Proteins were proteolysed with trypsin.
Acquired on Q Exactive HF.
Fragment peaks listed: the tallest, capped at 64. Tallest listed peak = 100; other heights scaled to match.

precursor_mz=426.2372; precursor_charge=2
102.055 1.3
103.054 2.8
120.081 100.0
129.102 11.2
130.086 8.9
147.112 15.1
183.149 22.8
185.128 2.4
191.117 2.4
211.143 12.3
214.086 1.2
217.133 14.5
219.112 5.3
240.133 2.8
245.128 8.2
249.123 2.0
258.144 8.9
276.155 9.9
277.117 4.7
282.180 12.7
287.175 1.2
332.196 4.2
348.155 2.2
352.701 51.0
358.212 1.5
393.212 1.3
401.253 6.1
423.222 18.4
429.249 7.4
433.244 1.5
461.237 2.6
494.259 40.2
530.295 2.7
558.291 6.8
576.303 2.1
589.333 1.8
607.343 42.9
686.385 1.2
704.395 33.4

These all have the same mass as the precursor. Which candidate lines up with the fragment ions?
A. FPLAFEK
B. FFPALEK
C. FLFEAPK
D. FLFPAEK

A, sequence FPLAFEK. b and y ions matched in the spectrum: 10 for A, 4 for B, 3 for C and 4 for D.

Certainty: secure
Ions assigned:
y(1) 147.112
y(2) 276.155
y(3) 423.222
y(4) 494.259
y(5) 607.343
y(6) 704.395
y(6)(2+) 352.701
b(2) 245.128
b(3) 358.212
b(4) 429.249
y(1)-H2O 129.102
y(1)-NH3 130.086
y(2)-H2O 258.144
y(5)-H2O 589.333
y(6)-H2O 686.385
a(2) 217.133
a(4) 401.253
int. PL-CO 183.149
int. LA 185.128
int. AF-CO 191.117
int. PL 211.143
int. AF 219.112
int. FE-CO 249.123
int. FE 277.117
int. PLA 282.180
int. LAF 332.196
int. AFE 348.155
int. LAFE 461.237
int. PLAFE 558.291
imm. E 102.055
imm. F 120.081